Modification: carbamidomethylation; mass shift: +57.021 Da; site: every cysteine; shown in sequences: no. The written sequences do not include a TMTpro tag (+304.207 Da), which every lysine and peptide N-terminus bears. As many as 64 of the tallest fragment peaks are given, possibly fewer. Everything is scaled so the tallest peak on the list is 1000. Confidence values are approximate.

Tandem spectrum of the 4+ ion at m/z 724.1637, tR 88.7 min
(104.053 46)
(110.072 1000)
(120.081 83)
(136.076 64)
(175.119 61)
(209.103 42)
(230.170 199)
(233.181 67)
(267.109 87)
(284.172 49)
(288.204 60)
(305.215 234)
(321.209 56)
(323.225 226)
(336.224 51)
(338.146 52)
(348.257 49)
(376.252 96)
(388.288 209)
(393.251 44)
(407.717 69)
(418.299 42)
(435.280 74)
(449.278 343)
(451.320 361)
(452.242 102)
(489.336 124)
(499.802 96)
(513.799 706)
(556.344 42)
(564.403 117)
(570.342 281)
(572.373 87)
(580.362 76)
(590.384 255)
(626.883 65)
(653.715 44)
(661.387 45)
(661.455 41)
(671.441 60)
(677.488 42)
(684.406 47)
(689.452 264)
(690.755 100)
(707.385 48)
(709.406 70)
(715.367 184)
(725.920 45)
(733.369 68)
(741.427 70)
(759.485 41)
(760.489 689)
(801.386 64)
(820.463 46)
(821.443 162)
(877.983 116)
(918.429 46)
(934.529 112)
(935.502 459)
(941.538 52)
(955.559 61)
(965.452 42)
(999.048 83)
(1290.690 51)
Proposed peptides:
1) ALTVAHELLCNKPEEEK (0.99)
PTMs: only the fixed ones
Elemental formula: C109[13C]21H216N26[15N]6O38S
Precursor error: +1.9 ppm
Share of listed intensity explained: 70%
Bond coverage: 15 of 16
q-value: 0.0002
Protein match: CCAAT/enhancer-binding protein zeta (CEBPZ, Q03701)
Location: 365-381
Measured neutral mass: 2892.626 Da
Labelled peaks:
mz,ion
451.320,y1
580.362,y2
709.406,y3
935.502,y5
684.406,y6++
741.427,y7++
821.443,y8++
877.983,y9++
934.529,y10++
999.048,y11++
376.252,b1
489.336,b2
590.384,b3
689.452,b4
760.489,b5
449.278,b6++
513.799,b7++
570.342,b8++
626.883,b9++
653.715,b12+++
572.373,b3-H2O
671.441,b4-H2O
348.257,a1
661.455,a4
209.103,int AH
267.109,int HE
338.146,int AHE
707.385,int CNK
820.463,int LCNK
110.072,Imm-H
305.215,cleaved tag

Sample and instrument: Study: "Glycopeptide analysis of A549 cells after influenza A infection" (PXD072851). Recorded for this sample: organism: Homo sapiens; influenza A virus; strain: A549; material: cells; fraction: F13. Proteins were subjected to digestion with trypsin. The technique used to fragment the peptides was HCD.